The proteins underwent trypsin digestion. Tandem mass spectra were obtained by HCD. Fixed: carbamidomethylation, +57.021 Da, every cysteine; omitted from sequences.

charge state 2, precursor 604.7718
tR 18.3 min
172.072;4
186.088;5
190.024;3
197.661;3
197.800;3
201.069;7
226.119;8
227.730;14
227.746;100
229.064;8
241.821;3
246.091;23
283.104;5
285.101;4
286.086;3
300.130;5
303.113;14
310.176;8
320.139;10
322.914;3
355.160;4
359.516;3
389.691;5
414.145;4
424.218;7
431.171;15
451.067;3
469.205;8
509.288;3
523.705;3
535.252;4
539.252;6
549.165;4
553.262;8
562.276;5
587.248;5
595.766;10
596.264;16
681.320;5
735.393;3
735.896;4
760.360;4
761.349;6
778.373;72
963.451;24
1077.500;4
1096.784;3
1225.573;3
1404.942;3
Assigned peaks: 778.37 -> y6+ | 963.45 -> y8+ | 246.09 -> b2+ | 596.26 -> parent-NH3++ | 431.17 -> b4+ | 303.11 -> b3+ | 595.77 -> parent-H2O++ | 553.26 -> y4+ | 469.21 -> PQEN internal | 226.12 -> QP internal | 229.06 -> b2-NH3+ | 310.18 -> y2+ | 424.22 -> y3+ | 761.35 -> y6-NH3+ | 539.25 -> y9++ | 186.09 -> GQ internal | 300.13 -> NGQ internal | 389.69 -> y6++ | 681.32 -> y5+ | 760.36 -> y6-H2O+ | 172.07 -> NG internal | 285.10 -> b3-H2O+ | 355.16 -> PQE internal | 414.15 -> b4-NH3+ | 1077.50 -> y9+ | 535.25 -> y4-H2O+ | 286.09 -> b3-NH3+
Top hit: MNGQPQENYK, probability 99%
Calculated mass: 1207.5292 Da; Precursor mass error: -0.1 ppm; Cleavages seen: 8 of 9; Neutral mass: 1207.529 Da; Residues whose order the peaks leave open: Y9-K10